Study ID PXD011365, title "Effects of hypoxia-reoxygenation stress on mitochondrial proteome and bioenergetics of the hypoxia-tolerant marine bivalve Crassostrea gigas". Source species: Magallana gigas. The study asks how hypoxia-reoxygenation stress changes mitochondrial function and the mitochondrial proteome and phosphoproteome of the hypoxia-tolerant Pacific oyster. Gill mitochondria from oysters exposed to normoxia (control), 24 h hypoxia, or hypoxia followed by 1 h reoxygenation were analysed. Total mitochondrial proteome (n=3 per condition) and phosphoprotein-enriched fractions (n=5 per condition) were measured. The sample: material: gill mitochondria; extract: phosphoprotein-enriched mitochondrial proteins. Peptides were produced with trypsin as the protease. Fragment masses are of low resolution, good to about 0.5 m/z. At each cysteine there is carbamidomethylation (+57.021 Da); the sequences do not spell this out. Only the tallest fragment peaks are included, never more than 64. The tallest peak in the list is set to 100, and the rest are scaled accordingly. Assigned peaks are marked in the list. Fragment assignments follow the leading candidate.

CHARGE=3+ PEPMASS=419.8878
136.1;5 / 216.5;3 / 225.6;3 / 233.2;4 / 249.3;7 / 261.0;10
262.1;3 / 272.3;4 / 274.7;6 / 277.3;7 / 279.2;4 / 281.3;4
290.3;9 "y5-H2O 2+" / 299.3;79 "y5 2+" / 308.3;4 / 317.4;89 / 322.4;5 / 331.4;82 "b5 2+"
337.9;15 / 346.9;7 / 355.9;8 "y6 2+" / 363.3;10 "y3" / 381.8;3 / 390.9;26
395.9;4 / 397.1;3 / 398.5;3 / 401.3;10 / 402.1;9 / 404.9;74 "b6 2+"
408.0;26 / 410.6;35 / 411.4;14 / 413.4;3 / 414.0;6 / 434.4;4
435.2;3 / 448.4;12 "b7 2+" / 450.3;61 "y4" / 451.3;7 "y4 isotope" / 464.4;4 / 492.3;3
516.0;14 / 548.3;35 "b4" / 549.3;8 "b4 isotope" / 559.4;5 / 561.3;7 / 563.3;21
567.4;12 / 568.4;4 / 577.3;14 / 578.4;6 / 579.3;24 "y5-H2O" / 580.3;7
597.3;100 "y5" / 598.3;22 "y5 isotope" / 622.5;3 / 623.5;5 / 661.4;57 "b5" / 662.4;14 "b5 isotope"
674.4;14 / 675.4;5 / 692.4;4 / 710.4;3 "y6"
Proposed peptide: YRDLLFSTDK (confident, 99%)
Modifications: none | Elemental formula: C57H88N14O18 | Calculated mass: 1256.6401 Da | Cleavages seen: 4 of 9 | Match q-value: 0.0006 | Observed mass: 1256.642 Da | Order not fixed by the main ion series: Y1-L4, T8-K10